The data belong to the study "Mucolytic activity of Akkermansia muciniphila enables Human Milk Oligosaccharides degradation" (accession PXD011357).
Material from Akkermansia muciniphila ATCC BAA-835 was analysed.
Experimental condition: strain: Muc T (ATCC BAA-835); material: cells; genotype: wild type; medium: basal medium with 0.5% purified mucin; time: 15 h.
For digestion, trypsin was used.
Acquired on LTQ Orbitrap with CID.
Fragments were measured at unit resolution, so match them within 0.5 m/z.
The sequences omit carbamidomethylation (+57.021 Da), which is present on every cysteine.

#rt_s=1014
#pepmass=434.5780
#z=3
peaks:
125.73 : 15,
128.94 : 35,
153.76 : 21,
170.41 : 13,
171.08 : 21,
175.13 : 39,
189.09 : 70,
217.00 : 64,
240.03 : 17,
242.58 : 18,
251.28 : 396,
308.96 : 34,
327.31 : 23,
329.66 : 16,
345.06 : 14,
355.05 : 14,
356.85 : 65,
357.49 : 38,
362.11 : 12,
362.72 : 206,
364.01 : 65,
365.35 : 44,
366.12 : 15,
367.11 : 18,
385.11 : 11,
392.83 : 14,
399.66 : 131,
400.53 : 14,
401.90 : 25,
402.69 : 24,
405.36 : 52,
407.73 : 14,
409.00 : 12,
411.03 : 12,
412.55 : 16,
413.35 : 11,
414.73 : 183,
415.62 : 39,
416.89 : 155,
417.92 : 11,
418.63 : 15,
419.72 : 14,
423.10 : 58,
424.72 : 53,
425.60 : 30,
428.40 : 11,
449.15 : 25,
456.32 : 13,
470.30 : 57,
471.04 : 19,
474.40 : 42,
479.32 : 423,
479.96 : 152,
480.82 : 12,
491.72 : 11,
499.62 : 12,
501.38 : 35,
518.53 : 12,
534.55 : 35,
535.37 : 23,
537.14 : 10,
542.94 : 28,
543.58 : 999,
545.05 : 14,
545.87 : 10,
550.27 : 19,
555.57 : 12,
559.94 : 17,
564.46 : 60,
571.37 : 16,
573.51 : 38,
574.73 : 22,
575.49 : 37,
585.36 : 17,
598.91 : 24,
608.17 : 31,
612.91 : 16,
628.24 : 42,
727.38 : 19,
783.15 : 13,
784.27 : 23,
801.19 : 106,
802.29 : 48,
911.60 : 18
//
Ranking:
1) SEKEVLDAVRR, probability 99%
Modifications: none
Molecular formula: C54H96N18O19
Precursor error: +1.7 ppm
Matched intensity: 60%
Backbone bonds with an ion: 6 of 10
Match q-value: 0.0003
Species: Akkermansia muciniphila
Neutral mass: 1300.712 Da
Peak assignments:
m/z 175.13: y1
m/z 189.09: a2
m/z 217.00: b2
m/z 251.28: y4²⁺
m/z 362.72: y9³⁺
m/z 365.35: y6²⁺
m/z 399.66: y10-H2O³⁺
m/z 414.73: y7²⁺
m/z 479.32: y8²⁺
m/z 501.38: y4
m/z 543.58: y9²⁺
m/z 564.46: b10²⁺
m/z 801.19: b7
m/z 802.29: b7+i